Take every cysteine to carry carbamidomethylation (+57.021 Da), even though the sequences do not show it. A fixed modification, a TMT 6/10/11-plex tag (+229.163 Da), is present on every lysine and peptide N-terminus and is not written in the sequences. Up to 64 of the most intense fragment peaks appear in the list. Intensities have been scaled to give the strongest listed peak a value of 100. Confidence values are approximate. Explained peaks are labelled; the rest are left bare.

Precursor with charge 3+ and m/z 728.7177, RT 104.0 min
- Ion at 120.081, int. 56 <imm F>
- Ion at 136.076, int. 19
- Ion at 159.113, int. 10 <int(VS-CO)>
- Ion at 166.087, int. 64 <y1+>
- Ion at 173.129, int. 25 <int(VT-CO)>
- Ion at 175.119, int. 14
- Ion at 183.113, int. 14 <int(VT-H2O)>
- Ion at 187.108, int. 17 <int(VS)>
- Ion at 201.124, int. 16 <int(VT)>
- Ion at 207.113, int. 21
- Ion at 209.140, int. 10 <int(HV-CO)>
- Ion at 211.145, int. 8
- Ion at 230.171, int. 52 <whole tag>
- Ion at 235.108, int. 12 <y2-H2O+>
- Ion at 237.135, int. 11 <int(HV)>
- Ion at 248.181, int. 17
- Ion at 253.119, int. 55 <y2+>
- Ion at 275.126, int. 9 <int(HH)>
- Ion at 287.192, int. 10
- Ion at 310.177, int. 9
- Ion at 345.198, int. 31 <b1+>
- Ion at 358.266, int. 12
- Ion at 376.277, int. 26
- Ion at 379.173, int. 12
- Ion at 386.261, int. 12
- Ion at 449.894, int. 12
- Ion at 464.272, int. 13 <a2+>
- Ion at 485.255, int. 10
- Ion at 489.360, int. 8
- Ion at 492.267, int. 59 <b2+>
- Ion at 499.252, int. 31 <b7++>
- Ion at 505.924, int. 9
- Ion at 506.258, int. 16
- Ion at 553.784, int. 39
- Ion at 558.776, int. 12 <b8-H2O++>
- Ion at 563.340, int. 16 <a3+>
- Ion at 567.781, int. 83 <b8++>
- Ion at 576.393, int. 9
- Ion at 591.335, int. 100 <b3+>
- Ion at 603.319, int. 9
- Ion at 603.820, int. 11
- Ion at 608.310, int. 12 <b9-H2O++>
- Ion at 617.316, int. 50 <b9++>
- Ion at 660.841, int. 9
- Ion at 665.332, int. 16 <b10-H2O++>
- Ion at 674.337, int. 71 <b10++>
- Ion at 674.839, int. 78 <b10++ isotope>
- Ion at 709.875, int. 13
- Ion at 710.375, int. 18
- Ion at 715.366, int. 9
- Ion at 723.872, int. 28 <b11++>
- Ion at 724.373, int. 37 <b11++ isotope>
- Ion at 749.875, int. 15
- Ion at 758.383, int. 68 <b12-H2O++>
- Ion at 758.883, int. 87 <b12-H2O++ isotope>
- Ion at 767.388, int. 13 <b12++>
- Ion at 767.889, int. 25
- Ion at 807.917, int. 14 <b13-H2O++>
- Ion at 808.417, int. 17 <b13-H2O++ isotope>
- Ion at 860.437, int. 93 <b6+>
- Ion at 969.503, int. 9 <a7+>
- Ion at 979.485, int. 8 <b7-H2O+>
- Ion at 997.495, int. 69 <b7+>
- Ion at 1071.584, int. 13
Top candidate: DFVPGDHHVNVSVVTVSF [0.99]
Modified residues: only the fixed ones
Formula: C97[13C]4H151N24[15N]O29
Monoisotopic mass: 2183.1214 Da
Error: +4.5 ppm
Share of listed intensity explained: 78%
Termini: one end was not made by the enzyme

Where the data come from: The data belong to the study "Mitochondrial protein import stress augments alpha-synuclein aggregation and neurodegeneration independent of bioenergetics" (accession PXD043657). Origin (species): Mus musculus. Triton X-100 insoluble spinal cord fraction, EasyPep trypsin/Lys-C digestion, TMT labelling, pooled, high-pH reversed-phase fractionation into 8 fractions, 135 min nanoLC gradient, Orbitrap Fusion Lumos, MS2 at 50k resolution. Sample conditions: material: spinal cord, Triton X-100 insoluble fraction; extract: 0.5% Triton X-100 insoluble fraction. The protein sample was treated with trypsin for digestion. Acquired on Orbitrap Fusion Lumos.